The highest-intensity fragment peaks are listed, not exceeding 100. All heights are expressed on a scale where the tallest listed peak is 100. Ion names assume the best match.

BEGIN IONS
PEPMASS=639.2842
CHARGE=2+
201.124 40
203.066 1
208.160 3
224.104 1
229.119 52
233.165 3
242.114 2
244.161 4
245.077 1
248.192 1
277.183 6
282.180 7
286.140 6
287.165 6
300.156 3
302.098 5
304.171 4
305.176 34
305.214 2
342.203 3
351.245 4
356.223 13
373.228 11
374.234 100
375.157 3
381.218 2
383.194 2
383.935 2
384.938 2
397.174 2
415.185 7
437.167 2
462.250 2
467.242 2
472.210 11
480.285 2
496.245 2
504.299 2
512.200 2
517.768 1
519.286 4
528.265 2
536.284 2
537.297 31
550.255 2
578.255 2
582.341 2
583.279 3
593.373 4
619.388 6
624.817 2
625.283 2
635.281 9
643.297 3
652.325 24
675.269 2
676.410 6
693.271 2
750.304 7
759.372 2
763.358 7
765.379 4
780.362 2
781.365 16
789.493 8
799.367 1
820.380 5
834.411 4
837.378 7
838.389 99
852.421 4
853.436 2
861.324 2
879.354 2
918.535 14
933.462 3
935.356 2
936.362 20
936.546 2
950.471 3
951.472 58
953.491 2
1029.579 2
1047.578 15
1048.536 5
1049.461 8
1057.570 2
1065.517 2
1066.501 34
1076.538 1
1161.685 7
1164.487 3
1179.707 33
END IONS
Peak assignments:
201.124: a2
208.160: y2
229.119: b2
245.077: int. ED
277.183: y3-H3PO4
286.140: int. DLG
300.156: int. LGE
302.098: int. GED
342.203: b3
374.234: y4-H3PO4
375.157: y3
381.218: b4-H2O
415.185: int. DLGE
472.210: y4
528.265: b5
537.297: y5-H3PO4
625.283: b6-H2O
635.281: y5
643.297: b6
652.325: y6-H3PO4
750.304: y6
781.365: y7-H3PO4
838.389: y8-H3PO4
861.324: y7-H2O
879.354: y7
936.362: y8
951.472: y9-H3PO4
1049.461: y9
1066.501: y10-H3PO4
1164.487: y10
Suggested sequence: LDLGEDYPS[+79.9663]GK[+4.0251] (prob. 99%)
Elemental formula: C52H77[2H]4N12O23P | Precursor error: +1.0 ppm | Matched intensity: 66% | Residues whose order the peaks leave open: G10-K11

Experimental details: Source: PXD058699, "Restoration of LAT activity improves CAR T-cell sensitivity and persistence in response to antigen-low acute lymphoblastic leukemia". Sample: Homo sapiens. Proteins were cut into peptides with trypsin. Which instrument? Q Exactive HF-X. Where isotope peaks gave a fragment's charge, it was converted to its singly charged m/z.